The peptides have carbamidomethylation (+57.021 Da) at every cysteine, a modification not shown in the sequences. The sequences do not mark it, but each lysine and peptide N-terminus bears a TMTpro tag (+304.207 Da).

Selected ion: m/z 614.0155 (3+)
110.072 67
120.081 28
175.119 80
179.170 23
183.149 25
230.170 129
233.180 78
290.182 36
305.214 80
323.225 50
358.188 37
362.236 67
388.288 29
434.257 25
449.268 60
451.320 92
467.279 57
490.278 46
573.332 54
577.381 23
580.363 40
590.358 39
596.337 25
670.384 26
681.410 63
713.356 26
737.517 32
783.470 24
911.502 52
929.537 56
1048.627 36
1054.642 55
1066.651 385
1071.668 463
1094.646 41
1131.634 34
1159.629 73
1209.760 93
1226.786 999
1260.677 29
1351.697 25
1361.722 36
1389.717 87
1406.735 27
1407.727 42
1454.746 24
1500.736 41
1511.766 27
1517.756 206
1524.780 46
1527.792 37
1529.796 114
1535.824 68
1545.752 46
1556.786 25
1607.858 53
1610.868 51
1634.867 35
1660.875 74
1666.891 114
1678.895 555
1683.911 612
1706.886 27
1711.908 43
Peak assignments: 451.320 [y1]; 580.363 [y2]; 681.410 [y3]; 911.502 [y5]; 434.257 [b1]; 590.358 [b2]; 929.537 [b5]; 1159.629 [b7]; 1260.677 [b8]; 1389.717 [b9]; 573.332 [b2-NH3]; 670.384 [b3-NH3]; 783.470 [b4-NH3]; 1131.634 [a7]; 1361.722 [a9]; 305.214 [cleaved tag]
ID: ERPIETETEK (0.90)
Mods: only the fixed ones | Chemical formula: C67[13C]14H136N16[15N]4O27 | Precursor mass error: +0.6 ppm | Explained intensity: 13% | Bonds covered: 6 of 9 | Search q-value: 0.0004 | Protein: Tropomodulin-2 (LOC103054706, A0A9F2N2I6) | Protein positions: 102-111 | Taxon: Python bivittatus | Stretches of unproven order: P3-E5, T6-E7

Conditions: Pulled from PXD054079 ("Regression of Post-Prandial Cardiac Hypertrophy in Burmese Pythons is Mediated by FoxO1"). The sample analysed here came from Python bivittatus. Conditions of this sample: material: heart ventricle tissue; mixed: pooled feeding timepoints (TMT multiplex). Proteins were proteolysed with trypsin. Spectra were acquired on Q Exactive HF-X. Fragment peaks have been charge-reduced to 1+ wherever their charge could be determined.